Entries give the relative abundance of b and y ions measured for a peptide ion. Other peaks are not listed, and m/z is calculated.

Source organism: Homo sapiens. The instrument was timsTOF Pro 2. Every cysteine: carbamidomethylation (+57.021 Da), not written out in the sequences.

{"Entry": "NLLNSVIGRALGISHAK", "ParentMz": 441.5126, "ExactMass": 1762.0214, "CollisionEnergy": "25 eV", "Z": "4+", "data": {"442.241": [28, "y4+"], "505.299": [60, "y10++"], "542.293": [21, "b5+"], "561.841": [100, "y11++"], "611.375": [36, "y12++"], "612.346": [34, "y6+"], "654.891": [51, "y13++"], "711.912": [41, "y14++"], "725.430": [31, "y7+"], "754.446": [44, "b7+"], "768.454": [37, "y15++"], "796.468": [52, "y8+"], "1221.743": [25, "y12+"]}}

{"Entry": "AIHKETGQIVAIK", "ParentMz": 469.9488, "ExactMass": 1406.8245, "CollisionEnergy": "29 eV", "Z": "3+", "data": {"260.197": [40, "y2+"], "322.187": [49, "b3+"], "331.234": [22, "y3+"], "430.302": [40, "y4+"], "433.230": [100, "b8++"], "450.282": [58, "b4+"], "489.772": [48, "b9++"], "539.306": [41, "b10++"], "543.386": [60, "y5+"], "543.830": [52, "y10++"], "579.325": [43, "b5+"], "612.359": [56, "y11++"], "680.373": [28, "b6+"], "728.466": [33, "y7+"], "737.394": [62, "b7+"], "829.514": [41, "y8+"], "865.453": [20, "b8+"], "958.557": [50, "y9+"], "1077.605": [12, "b10+"], "1086.652": [28, "y10+"]}}

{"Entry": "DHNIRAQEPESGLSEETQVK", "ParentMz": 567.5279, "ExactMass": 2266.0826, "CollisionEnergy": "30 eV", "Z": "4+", "data": {"253.093": [70, "b2+"], "367.136": [47, "b3+"], "374.240": [24, "y3+"], "475.287": [77, "y4+"], "482.733": [48, "b8++"], "531.260": [81, "b9++"], "595.781": [37, "b10++"], "604.330": [66, "y5+"], "639.297": [100, "b11++"], "652.322": [83, "y12++"], "667.808": [57, "b12++"], "707.358": [28, "b6+"], "724.350": [51, "b13++"], "733.373": [70, "y6+"], "767.866": [82, "b14++"], "820.405": [77, "y7+"], "894.442": [65, "y16++"], "933.489": [36, "y8+"], "964.460": [99, "b8+"], "990.510": [27, "y9+"]}}